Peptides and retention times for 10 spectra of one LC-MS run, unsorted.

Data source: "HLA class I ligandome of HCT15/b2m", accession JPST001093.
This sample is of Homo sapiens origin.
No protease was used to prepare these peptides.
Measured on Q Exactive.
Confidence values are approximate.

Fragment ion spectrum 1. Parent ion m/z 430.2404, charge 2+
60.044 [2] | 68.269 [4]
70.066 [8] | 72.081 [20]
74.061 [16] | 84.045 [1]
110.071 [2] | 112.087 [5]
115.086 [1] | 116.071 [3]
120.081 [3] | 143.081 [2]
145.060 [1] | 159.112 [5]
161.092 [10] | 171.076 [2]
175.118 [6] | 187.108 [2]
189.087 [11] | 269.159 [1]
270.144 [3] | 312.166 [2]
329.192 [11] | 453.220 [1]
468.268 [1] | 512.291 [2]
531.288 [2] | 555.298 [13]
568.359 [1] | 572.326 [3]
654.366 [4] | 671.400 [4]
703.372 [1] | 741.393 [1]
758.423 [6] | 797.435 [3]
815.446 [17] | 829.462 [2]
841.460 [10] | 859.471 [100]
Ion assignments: {"175.12": "y1 +R", "329.19": "y3 +PG", "572.33": "y5 +SR", "758.42": "y7 +SV", "189.09": "b2 +TS", "531.29": "b5 +VSR", "312.17": "y3-NH3", "468.27": "y4-NH3", "555.30": "y5-NH3", "654.37": "y6-NH3", "741.39": "y7-NH3", "171.08": "b2-H2O", "270.14": "b3-H2O", "74.06": "a1", "161.09": "a2", "859.47": "p", "159.11": "int. SV-CO", "187.11": "int. SV", "60.04": "immonium S", "70.07": "immonium P", "72.08": "immonium V", "112.09": "immonium R-NH3"}
First choice: TSVSRPGR
Estimated probability: 98%
RT: 35.9 min

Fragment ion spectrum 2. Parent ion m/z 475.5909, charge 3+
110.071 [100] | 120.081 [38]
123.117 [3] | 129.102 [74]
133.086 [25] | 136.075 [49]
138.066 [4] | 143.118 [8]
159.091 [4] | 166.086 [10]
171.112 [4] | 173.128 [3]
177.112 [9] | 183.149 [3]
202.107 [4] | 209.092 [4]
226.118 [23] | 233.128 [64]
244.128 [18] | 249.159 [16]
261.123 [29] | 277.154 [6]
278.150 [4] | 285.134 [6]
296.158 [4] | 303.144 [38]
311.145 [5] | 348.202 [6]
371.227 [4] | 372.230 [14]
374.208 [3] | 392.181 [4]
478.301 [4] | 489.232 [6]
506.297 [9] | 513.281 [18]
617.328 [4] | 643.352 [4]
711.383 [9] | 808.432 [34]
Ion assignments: {"166.09": "y1 +F", "303.14": "y2 +H", "513.28": "y4 +PL", "711.38": "y6 +PT", "808.43": "y7 +P", "261.12": "b2 +PY", "374.21": "b3 +L", "489.23": "b4 +D", "617.33": "b5 +K", "285.13": "y2-H2O", "233.13": "a2", "244.13": "int. DK", "249.16": "int. YL-CO", "277.15": "int. YL", "278.15": "int. PPT-H2O", "296.16": "int. PPT", "348.20": "int. PLH", "392.18": "int. YLD", "506.30": "int. PPTPL", "643.35": "int. PPTPLH", "110.07": "immonium H", "120.08": "immonium F", "136.08": "immonium Y"}
First choice: PYLDKPPTPLHF
Estimated probability: 99%
RT: 50.7 min

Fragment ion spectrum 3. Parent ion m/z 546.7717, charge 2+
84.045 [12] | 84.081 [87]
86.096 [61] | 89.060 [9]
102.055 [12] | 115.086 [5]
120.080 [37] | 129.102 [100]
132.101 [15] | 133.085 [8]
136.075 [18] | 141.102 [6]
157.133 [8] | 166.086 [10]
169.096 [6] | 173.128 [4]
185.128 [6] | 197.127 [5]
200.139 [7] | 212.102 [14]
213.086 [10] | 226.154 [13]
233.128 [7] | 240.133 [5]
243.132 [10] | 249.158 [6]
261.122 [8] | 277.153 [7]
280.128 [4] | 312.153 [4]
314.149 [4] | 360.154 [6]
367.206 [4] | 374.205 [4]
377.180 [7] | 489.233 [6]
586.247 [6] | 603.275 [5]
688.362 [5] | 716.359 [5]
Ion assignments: {"166.09": "y1 +F", "280.13": "y2 +N", "377.18": "y3 +P", "261.12": "b2 +PY", "374.21": "b3 +L", "489.23": "b4 +D", "603.28": "b5 +N", "716.36": "b6 +L", "360.15": "y3-NH3", "586.25": "b5-NH3", "233.13": "a2", "688.36": "a6", "86.10": "immonium L/I", "120.08": "immonium F", "136.08": "immonium Y"}
First choice: PYLDNLPNF
Estimated probability: 99%
RT: 66.8 min

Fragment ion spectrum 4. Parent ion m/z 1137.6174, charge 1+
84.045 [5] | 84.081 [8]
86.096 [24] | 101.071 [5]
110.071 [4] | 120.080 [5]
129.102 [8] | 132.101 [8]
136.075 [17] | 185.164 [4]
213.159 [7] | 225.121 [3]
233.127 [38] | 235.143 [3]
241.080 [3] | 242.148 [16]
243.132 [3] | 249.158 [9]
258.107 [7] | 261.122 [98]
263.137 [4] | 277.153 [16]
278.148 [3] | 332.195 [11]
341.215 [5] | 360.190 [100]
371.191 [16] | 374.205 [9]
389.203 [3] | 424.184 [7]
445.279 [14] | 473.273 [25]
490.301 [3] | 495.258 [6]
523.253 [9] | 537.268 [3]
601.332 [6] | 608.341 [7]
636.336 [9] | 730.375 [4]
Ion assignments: {"132.10": "y1 +L", "389.20": "y3 +QE", "277.15": "b2 +IY", "374.21": "b3 +P", "537.27": "b4 +Y", "636.34": "b5 +V", "243.13": "y2-H2O", "371.19": "y3-H2O", "249.16": "a2", "608.34": "a5", "84.05": "immonium E-H2O", "86.10": "immonium L/I", "101.07": "immonium Q", "136.08": "immonium Y"}
First choice: IYPYVIQEL
Estimated probability: 99%
RT: 69.4 min

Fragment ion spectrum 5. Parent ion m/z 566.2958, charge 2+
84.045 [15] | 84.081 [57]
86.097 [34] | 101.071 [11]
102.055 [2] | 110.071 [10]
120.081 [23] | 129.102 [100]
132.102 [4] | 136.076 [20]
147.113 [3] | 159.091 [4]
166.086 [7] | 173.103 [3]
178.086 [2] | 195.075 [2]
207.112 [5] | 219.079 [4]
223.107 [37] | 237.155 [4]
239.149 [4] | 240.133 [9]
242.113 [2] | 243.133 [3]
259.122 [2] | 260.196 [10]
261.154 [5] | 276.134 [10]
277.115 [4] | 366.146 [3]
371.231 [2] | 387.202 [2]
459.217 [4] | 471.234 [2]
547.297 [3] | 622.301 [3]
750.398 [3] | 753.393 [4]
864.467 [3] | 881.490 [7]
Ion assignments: {"132.10": "y1 +L", "260.20": "y2 +K", "753.39": "y6", "881.49": "y7 +K", "371.23": "y3-NH3", "864.47": "y7-NH3", "223.11": "a2", "366.15": "int. SMF", "84.05": "immonium Q-NH3", "84.08": "immonium K-NH3", "86.10": "immonium L/I", "101.07": "immonium Q", "120.08": "immonium F", "136.08": "immonium Y"}
First choice: SYKSMFQKL
Estimated probability: 99%
RT: 41.8 min

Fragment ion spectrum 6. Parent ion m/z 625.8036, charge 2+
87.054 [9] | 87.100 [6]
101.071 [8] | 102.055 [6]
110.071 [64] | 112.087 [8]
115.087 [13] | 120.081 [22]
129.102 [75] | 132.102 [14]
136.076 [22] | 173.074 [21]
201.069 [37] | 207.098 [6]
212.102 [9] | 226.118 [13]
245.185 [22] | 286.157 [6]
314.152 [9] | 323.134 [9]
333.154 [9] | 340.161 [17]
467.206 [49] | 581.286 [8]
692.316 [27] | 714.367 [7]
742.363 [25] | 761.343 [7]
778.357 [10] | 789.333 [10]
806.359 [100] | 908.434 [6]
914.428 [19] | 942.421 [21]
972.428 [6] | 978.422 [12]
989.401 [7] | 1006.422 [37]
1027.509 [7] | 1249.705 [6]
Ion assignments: {"132.10": "y1 +I", "245.19": "y2 +I", "467.21": "b3 +RYM[Oxidation]", "692.32": "b5 +PQ", "806.36": "b6 +N", "1006.42": "b8 +PC", "742.36": "b6-CH4SO", "789.33": "b6-NH3", "942.42": "b8-CH4SO", "989.40": "b8-NH3", "978.42": "a8", "314.15": "int. PCI", "340.16": "int. PQN", "87.05": "immonium N", "101.07": "immonium Q", "112.09": "immonium R-NH3", "136.08": "immonium Y"}
First choice: RYM[Oxidation]PQNPCII
Estimated probability: 99%
RT: 30.9 min

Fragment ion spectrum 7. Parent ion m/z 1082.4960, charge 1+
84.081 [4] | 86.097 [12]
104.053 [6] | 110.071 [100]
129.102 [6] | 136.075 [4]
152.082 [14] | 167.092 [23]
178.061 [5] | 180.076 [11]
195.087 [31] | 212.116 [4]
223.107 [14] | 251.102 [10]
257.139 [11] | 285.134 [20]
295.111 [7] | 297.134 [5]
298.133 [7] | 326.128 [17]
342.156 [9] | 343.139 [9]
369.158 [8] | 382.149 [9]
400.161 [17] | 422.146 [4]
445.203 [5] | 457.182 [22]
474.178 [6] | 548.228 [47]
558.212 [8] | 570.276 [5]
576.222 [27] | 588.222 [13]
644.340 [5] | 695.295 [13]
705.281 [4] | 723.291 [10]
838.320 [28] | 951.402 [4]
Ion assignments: {"644.34": "y5", "251.10": "b2 +SY", "576.22": "b5 +MGH", "723.29": "b6 +F", "838.32": "b7 +D", "951.40": "b8 +L", "558.21": "b5-H2O", "705.28": "b6-H2O", "223.11": "a2", "548.23": "a5", "695.30": "a6", "167.09": "int. GH-CO", "195.09": "int. GH", "257.14": "int. HF-CO", "285.13": "int. HF", "295.11": "int. YM", "326.13": "int. MGH", "342.16": "int. GHF", "400.16": "int. HFD", "457.18": "int. GHFD", "86.10": "immonium L/I", "104.05": "immonium M", "110.07": "immonium H", "136.08": "immonium Y"}
First choice: SYMGHFDLL
Estimated probability: 99%
RT: 61.1 min

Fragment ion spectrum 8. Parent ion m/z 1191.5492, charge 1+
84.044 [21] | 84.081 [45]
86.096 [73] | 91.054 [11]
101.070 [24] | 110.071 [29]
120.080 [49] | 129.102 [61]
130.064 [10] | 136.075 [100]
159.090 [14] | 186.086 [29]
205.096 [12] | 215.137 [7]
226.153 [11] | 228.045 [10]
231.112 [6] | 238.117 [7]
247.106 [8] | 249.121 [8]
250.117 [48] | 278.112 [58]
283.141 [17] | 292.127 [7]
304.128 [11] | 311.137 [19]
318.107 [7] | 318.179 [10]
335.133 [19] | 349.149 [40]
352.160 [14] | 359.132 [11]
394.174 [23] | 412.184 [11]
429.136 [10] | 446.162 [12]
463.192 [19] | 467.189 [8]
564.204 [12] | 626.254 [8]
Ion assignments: {"205.10": "y1 +W", "318.18": "y2 +L", "278.11": "b2 +NY", "335.13": "b3 +G", "463.19": "b4 +Q", "626.25": "b5 +Y", "446.16": "b4-NH3", "250.12": "a2", "186.09": "int. GQ", "215.14": "int. TL", "231.11": "int. FT-H2O", "249.12": "int. FT", "283.14": "int. YF-CO", "292.13": "int. QY", "311.14": "int. YF", "349.15": "int. YGQ", "394.17": "int. YFT-H2O", "412.18": "int. YFT", "84.04": "immonium Q-NH3", "86.10": "immonium L/I", "101.07": "immonium Q", "120.08": "immonium F", "136.08": "immonium Y", "159.09": "immonium W"}
First choice: NYGQYFTLW
Estimated probability: 99%
RT: 78.2 min

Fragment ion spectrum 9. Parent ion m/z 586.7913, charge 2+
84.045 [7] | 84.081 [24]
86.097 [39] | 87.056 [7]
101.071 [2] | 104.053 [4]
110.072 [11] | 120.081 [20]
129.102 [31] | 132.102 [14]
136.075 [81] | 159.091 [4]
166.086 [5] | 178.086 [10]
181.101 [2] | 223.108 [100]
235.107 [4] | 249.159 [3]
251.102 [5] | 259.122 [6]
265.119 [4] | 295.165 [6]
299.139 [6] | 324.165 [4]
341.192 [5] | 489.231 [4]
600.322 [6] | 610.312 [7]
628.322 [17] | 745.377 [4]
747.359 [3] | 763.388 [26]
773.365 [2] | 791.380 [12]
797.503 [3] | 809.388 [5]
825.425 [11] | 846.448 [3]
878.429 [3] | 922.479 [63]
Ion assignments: {"132.10": "y1 +I", "295.17": "y2 +Y", "825.43": "y6", "922.48": "y7 +P", "251.10": "b2 +SY", "223.11": "a2", "265.12": "int. TY", "341.19": "int. PSR", "628.32": "int. PSRWT", "791.38": "int. PSRWTY", "86.10": "immonium L/I", "136.08": "immonium Y", "159.09": "immonium W"}
First choice: SYPSRWTYI
Estimated probability: 95%
RT: 50.9 min

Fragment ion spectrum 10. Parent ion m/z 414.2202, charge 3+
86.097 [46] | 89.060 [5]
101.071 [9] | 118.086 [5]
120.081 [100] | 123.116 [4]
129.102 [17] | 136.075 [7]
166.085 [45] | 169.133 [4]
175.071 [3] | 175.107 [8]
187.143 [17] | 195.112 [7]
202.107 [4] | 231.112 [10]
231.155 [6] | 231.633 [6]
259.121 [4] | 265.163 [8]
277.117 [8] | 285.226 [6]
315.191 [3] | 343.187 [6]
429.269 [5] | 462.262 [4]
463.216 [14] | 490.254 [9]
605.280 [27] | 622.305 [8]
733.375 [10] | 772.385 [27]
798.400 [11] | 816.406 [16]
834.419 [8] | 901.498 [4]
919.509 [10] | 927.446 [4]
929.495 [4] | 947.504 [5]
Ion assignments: {"166.09": "y1 +F", "343.19": "b2 +RW", "490.25": "b3 +F", "605.28": "b4 +D", "733.38": "b5 +K", "834.42": "b6 +T", "947.50": "b7 +L", "277.12": "y2-NH3", "816.41": "b6-H2O", "929.50": "b7-H2O", "315.19": "a2", "462.26": "a3", "919.51": "a7", "86.10": "immonium L/I", "101.07": "immonium Q", "120.08": "immonium F"}
First choice: RWFDKTLQF
Estimated probability: 99%
RT: 55.1 min